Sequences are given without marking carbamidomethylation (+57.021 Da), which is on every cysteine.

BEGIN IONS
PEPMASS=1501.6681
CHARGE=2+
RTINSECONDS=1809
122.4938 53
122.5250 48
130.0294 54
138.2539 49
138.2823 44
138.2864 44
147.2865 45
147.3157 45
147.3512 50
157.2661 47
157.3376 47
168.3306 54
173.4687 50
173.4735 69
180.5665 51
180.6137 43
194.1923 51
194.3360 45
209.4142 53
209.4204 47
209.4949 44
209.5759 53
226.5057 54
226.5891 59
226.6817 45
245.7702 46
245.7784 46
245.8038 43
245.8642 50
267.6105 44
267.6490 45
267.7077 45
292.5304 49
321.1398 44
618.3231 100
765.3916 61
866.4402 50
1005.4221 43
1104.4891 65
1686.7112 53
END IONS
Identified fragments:
  618.3231 y7
  765.3916 y8 +F
  866.4402 y9 +T
  1686.7112 y17
  1005.4221 b9
  1104.4891 b10 +V
Candidates, best first: {"VGDDLEFDNVLVCSDESGNATFGSAANAK": 0.60}
Measured neutral mass: 3001.322 Da

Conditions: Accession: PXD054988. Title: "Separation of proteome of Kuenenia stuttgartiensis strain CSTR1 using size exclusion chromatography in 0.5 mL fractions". The origin of the sample is Candidatus Kuenenia stuttgartensis. Experimental condition: run type: fraction series; strain: CSTR1; material: cell extract; extract: size exclusion fraction F4 (0.5 mL); fraction: F4. Digestion enzyme: trypsin. Instrument: Orbitrap Fusion (fragmentation by HCD).